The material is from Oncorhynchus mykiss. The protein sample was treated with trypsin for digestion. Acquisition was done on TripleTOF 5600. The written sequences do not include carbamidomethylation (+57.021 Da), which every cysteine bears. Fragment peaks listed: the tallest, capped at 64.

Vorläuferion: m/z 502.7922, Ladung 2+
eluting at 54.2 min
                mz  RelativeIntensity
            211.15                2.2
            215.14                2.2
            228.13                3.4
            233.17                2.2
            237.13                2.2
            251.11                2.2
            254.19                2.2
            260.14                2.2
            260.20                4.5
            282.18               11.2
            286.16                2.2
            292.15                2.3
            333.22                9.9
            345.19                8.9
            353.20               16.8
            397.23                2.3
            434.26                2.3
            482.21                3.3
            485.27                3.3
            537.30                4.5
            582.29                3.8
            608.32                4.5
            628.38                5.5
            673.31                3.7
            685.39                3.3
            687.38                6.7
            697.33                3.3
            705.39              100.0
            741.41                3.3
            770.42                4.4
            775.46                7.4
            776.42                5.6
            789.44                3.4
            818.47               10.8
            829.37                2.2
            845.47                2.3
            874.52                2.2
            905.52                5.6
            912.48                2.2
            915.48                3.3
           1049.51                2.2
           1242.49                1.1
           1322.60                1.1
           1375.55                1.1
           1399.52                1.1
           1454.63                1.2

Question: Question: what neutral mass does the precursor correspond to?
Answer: Multiplying (m/z − 1.00728) by 2 gives a neutral mass of 1003.570 Da.

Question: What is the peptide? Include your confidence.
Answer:
* VSLPAGFSVK: 99%

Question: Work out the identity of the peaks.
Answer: 282.18 -> b3-H2O; 333.22 -> y3; 353.20 -> y7++; 537.30 -> y5; 687.38 -> y7-H2O; 705.39 -> y7; 741.41 -> b8-H2O; 818.47 -> y8; 905.52 -> y9

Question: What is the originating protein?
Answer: Epoxide hydrolase 2, cytoplasmic (A0A8C7VJT1), residues 79 to 88 (shared; other genes: 4).